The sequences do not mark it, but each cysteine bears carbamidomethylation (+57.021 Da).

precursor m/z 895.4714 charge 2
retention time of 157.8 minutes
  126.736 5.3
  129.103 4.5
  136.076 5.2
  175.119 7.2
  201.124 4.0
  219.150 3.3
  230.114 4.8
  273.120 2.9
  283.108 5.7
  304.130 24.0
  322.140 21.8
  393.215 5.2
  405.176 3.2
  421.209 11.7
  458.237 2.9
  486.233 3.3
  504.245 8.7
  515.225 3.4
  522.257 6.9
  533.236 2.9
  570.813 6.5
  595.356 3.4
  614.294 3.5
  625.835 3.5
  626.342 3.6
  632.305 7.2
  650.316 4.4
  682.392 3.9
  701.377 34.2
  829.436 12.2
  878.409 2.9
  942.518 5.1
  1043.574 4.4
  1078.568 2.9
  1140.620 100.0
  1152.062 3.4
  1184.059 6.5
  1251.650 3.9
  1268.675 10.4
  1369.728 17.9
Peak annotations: y1 at 175.119, y6 at 701.377, y7 at 829.436, y8 at 942.518, y9 at 1043.574, y10 at 1140.620, y10^2+ at 570.813, y11 at 1268.675, y12 at 1369.728, b3 at 322.140, b4 at 421.209, b5 at 522.257, b6 at 650.316, y11-NH3 at 1251.650, y11-H2O^2+ at 625.835, b3-H2O at 304.130, b5-H2O at 504.245, b6-H2O at 632.305, a4 at 393.215, int(VT) at 201.124, int(TQ) at 230.114, y11-H2O^2+ 13C at 626.342
Best hit: SSFVTQPTLQPGCVIR
Confidence: high
Elemental formula: C78H128N22O24S
Mass error: +5.0 ppm
Share of listed intensity explained: 82%
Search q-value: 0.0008
Termini: one end was not made by the enzyme

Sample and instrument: Enzyme: trypsin. Instrument used: Q Exactive. Fragmentation used: HCD.